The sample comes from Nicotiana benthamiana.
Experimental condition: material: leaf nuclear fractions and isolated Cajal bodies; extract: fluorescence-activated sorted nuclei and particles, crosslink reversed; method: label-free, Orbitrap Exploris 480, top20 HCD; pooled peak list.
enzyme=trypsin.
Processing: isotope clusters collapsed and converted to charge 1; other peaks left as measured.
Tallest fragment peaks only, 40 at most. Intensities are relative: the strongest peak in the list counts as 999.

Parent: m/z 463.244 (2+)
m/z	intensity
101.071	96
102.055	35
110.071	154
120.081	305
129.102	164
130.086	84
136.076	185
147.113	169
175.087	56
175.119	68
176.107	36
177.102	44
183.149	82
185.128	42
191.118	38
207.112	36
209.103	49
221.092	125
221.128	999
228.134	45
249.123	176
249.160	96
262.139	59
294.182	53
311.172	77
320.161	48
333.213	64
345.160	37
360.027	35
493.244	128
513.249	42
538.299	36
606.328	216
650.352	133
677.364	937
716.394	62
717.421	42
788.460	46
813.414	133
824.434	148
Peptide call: TFALC(+57.02)SVK
Assignment confidence: 65%
Also possible: TFAIC(+57.02)SVK (confidence 35%)
Observed mass: 924.473 Da
What each peak is (first sequence): 120.081: imm. F | 129.102: y1-H2O | 130.086: y1-NH3 | 147.113: y1 | 185.128: internal AL | 221.128: a2 | 249.123: b2 | 320.161: b3 | 333.213: y3 | 345.160: internal ALC(+57.02) | 493.244: y4 | 606.328: y5 | 677.364: y6 | 824.434: y7